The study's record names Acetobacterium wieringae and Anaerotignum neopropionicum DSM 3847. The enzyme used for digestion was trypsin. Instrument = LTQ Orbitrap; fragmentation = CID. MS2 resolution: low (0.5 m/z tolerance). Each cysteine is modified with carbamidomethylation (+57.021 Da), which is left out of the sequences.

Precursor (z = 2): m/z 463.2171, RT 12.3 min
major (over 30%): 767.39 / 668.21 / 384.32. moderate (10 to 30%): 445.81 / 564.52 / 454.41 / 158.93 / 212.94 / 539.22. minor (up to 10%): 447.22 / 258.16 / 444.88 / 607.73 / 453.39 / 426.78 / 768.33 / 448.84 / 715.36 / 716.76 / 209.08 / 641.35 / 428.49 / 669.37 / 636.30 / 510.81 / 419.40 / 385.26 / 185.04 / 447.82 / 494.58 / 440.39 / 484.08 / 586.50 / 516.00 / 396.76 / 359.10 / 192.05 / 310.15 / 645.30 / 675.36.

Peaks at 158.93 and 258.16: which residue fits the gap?
The peaks are 99.23 apart, matching valine (V) with residue mass 99.07.

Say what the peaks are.
310.15 y2 +YK
539.22 y4 +DN
668.21 y5 +E
767.39 y6 +V
384.32 y6^2+
158.93 b2 +SA
258.16 b3 +V
454.41 parent-18^2+
669.37 y5 iso1
768.33 y6 iso1

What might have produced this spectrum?
SAVEDNYK [very strong]

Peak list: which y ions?
y2, y4, y5 and y6.

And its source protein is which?
Corrinoid/iron-sulfur protein small subunit (acsD, A0A1F2PDK8, Acetobacterium wieringae), residues 153 to 160 (shared; other genes: 1).

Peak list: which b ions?
b2 and b3.